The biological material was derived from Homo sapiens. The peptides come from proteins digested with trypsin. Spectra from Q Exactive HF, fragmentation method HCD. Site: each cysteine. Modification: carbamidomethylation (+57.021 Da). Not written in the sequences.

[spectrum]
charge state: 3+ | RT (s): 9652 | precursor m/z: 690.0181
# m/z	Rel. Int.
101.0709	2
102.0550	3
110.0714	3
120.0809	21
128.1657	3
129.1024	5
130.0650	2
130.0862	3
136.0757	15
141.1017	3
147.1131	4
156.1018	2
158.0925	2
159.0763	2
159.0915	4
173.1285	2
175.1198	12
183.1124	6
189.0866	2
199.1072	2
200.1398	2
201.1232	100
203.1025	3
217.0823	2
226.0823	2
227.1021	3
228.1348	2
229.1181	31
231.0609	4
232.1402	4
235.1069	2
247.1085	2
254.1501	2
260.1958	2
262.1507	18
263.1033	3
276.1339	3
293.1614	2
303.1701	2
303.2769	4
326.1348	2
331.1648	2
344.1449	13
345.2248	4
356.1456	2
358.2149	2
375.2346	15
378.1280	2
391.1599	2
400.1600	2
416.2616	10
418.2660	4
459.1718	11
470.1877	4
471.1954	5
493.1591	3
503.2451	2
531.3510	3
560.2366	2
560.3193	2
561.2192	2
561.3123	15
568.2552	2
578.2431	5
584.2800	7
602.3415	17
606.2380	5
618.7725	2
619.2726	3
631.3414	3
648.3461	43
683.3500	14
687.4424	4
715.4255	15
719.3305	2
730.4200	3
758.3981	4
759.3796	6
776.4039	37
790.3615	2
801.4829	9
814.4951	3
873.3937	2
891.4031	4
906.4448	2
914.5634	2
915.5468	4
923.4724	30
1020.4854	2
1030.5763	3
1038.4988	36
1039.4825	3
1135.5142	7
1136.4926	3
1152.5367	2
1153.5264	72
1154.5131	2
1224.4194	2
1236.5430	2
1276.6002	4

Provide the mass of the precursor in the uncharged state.
The calculation (m/z − 1.00728) × 3 returns 2067.032 Da.

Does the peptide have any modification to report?
No modification to report.

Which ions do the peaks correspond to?
776.40 is y14++; 120.08 is imm F; 602.34 is y5; 715.43 is y6; 175.12 is y1; 416.26 is y4; 159.09 is imm W; 232.14 is y2; 915.55 is y8; 345.22 is y3; 891.40 is b9; 631.34 is y11-NH3++; 1136.49 is b11-NH3; 203.10 is b2; 814.50 is y7; 1030.58 is y9; 102.06 is imm E; 619.27 is b12-NH3++; 790.36 is b8; 618.77 is b12-H2O++; 873.39 is b9-H2O; 1236.54 is b12-H2O; 158.09 is y1-NH3; 293.16 is y5-NH3++; 358.21 is y6++; 568.26 is b11-H2O++

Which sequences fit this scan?
TTGKEDTGTFDTVLWAIGR
Posterior probability: 0.99
Alternative assignments: -